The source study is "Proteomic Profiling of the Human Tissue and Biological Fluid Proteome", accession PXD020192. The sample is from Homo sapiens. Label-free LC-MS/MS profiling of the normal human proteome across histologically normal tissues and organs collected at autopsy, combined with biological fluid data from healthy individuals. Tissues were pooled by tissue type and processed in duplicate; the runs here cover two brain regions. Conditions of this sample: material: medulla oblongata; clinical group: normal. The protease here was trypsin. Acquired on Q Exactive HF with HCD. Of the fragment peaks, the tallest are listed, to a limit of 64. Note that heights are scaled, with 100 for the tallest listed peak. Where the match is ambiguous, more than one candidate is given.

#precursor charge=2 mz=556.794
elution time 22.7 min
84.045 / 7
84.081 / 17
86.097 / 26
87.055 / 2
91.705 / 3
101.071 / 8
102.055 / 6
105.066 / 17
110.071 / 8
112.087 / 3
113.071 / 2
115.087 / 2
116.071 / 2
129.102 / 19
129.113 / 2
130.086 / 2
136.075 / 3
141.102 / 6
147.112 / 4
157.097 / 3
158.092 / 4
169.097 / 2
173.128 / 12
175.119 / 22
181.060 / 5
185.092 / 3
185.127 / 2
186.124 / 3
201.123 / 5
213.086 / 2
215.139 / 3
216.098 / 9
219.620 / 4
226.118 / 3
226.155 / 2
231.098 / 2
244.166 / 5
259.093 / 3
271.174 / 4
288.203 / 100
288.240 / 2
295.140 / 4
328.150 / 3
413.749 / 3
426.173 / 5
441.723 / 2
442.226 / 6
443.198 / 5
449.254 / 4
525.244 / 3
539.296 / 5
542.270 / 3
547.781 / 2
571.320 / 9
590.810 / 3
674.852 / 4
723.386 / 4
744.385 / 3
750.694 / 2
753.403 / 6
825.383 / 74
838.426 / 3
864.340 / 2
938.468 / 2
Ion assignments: 175.12 -> y1 +R; 288.20 -> y2 +L; 571.32 -> y5 +PAD; 413.75 -> y7(2+) +RV; 443.20 -> b4; 542.27 -> b5 +V; 825.38 -> b8 +PAD; 938.47 -> b9 +L; 158.09 -> y1-NH3; 271.17 -> y2-NH3; 426.17 -> b4-NH3; 525.24 -> b5-NH3; 87.06 -> a1; 141.10 -> internal-PA-CO; 169.10 -> internal-PA; 86.10 -> Imm-L/I; 112.09 -> Imm-R-NH3; 129.11 -> Imm-R
Rank 1: [Carbamidomethyl]-GGDRVPADLR (prob. 65%)
Precursor neutral mass: 1111.573 Da